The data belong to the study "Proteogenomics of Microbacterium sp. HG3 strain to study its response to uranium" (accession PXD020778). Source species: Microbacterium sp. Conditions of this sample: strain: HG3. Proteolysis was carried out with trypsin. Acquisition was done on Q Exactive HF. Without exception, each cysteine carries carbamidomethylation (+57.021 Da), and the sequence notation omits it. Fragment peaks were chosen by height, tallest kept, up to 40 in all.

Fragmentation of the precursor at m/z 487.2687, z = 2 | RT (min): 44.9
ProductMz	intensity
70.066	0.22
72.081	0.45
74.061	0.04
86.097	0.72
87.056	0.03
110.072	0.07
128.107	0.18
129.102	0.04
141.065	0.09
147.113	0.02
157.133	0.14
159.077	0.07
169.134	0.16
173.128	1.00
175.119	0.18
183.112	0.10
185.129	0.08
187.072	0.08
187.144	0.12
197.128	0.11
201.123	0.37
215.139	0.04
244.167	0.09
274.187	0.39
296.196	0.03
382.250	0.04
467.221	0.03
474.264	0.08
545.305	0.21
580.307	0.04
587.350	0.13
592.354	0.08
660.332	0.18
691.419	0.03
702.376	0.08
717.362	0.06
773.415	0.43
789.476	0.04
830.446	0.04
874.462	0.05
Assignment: SIADLAVER
Assignment confidence: 0.90
Runners-up: VTLDGVDVR (0.05)
Theoretical neutral mass: 972.5240 Da
Share of listed intensity explained: 63%
Bonds covered: 5 of 8
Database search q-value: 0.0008
Protein match: ATP-dependent Clp protease ATP-binding subunit ClpX (clpX, A0ACD4B9Y7)
Order not fixed by the main ion series: S1-I2, A6-E8
Fragment ions for the first candidate: [(72.081, "V immonium"), (86.097, "L/I immonium"), (157.133, "int. IA-CO"), (159.077, "int. AD-CO"), (173.128, "a2"), (175.119, "y1"), (183.112, "b2-H2O"), (185.129, "int. IA"), (187.072, "int. AD"), (201.123, "b2"), (244.167, "a3"), (474.264, "y4"), (587.350, "y5"), (702.376, "y6"), (773.415, "y7")]